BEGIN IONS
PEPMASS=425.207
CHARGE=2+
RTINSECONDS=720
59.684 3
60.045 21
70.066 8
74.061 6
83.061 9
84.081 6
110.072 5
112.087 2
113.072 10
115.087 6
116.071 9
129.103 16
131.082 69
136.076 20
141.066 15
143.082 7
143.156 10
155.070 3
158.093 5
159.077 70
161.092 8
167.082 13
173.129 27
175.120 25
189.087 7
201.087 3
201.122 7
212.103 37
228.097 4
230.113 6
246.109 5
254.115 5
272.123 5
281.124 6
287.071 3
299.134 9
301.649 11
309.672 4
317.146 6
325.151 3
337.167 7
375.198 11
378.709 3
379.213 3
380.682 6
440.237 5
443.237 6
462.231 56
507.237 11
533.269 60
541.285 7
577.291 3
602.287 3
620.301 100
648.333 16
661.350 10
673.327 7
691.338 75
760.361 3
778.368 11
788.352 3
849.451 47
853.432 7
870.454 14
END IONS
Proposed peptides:
1. ASASASAER 0.99
Formula: C32H56N12O15
Calculated monoisotopic mass: 848.3988 Da
Cleavages seen: 7 of 8
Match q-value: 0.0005
Organism: Homo sapiens
Measured neutral mass: 848.399 Da
Order taken from the database: A7-E8
Peak labels: 60.045 [Imm-S] | 112.087 [Imm-R-NH3] | 131.082 [a2] | 141.066 [b2-H2O] | 158.093 [y1-NH3] | 159.077 [b2] | 175.120 [y1] | 201.087 [internal-AE] | 212.103 [b3-H2O] | 228.097 [internal-SAS-H2O] | 230.113 [b3] | 246.109 [internal-SAS] | 299.134 [b4-H2O] | 301.649 [y6-H2O^2] | 317.146 [b4] | 337.167 [y7-H2O^2] | 375.198 [y3] | 380.682 [y8-H2O^2] | 462.231 [y4] | 533.269 [y5] | 602.287 [y6-H2O] | 620.301 [y6] | 673.327 [y7-H2O] | 691.338 [y7] | 760.361 [y8-H2O] | 778.368 [y8]

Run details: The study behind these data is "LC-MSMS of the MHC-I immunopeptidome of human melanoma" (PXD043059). Species of origin: Homo sapiens. Recorded for this sample: extract: MHC class I immunoprecipitated peptides. There was no protease digestion in this experiment. Spectra were acquired on orbitrap.